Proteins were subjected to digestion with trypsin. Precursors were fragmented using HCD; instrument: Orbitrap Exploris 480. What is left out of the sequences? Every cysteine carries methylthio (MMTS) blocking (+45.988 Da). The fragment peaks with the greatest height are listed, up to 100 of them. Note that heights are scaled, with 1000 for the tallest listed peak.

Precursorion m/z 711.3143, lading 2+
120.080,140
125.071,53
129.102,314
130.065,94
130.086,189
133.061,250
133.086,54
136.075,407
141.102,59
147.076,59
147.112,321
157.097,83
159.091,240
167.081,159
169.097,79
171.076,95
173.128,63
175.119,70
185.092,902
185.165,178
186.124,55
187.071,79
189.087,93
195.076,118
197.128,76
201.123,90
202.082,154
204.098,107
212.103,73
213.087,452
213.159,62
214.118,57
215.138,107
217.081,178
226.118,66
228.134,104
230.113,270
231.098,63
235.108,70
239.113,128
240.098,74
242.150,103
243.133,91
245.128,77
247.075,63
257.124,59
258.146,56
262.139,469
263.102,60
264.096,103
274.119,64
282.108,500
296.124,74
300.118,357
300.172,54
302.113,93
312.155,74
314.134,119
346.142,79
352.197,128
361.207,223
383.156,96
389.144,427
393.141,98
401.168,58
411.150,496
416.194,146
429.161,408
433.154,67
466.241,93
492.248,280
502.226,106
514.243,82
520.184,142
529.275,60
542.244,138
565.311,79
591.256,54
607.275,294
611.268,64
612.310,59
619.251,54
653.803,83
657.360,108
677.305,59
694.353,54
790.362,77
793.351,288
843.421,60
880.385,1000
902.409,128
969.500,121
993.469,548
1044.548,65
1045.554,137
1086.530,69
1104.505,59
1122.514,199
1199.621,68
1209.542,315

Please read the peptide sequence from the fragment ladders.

The neutral mass is 1420.614 Da for the 2+ precursor at m/z 711.3143.

y series, read from the C-terminus, beginning at water plus a proton (19.018):
y1 147.112: +128.094 = K
y2 262.139: +115.027 = D
y3 361.207: +99.068 = V
y4 492.248: +131.041 = M
y5 607.275: +115.027 = D
y6 793.351: +186.076 = W
y7 880.385: +87.034 = S
y8 993.469: +113.084 = L/I
y9 1122.514: +129.045 = E
y10 1209.542: +87.028 = S
Spacing between the final y ion and MH+: 212.08 = a gap that fits D + P (order open)

The b series goes from the N-terminus, and its starting value is a proton (1.007):
b2 213.087: +212.080 = a gap that fits D + P (order open)
b3 300.118: +87.031 = S
b4 429.161: +129.043 = E
b5 542.244: +113.083 = L/I

The steps fix [212.080 Da]SELSWDMVDK, where a mass stands for residues that they leave open. L stands for leucine or isoleucine, which have the same mass.

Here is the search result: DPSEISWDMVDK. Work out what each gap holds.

DP weighs 212.080, for the gap of 212.080.
Total: 1420.618 Da calculated, 1420.614 Da from the precursor.

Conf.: 0.99
Peak labels: 129.102 (y1-18); 130.086 (y1-17); 147.112 (y1); 159.091 (W immonium); 173.128 (int(IS-28)); 185.092 (a2); 189.087 (int(SE-28)); 195.076 (b2-18); 201.123 (int(IS)); 213.087 (b2); 215.138 (int(EI-28)); 217.081 (int(SE)); 243.133 (int(EI)); 247.075 (int(DM)); 262.139 (y2); 274.119 (int(SW)); 282.108 (b3-18); 296.124 (int(PSE-18)); 300.118 (b3); 302.113 (int(WD)); 314.134 (int(PSE)); 346.142 (int(DMV)); 361.207 (y3); 389.144 (int(SWD)); 401.168 (a4); 411.150 (b4-18); 429.161 (b4); 433.154 (int(WDM)); 492.248 (y4); 502.226 (int(ISWD)); 520.184 (int(SWDM)); 542.244 (b5); 607.275 (y5); 611.268 (b6-18); 653.803 (y11^2+); 793.351 (y6); 880.385 (y7); 993.469 (y8); 1104.505 (y9-18); 1122.514 (y9); 1209.542 (y10)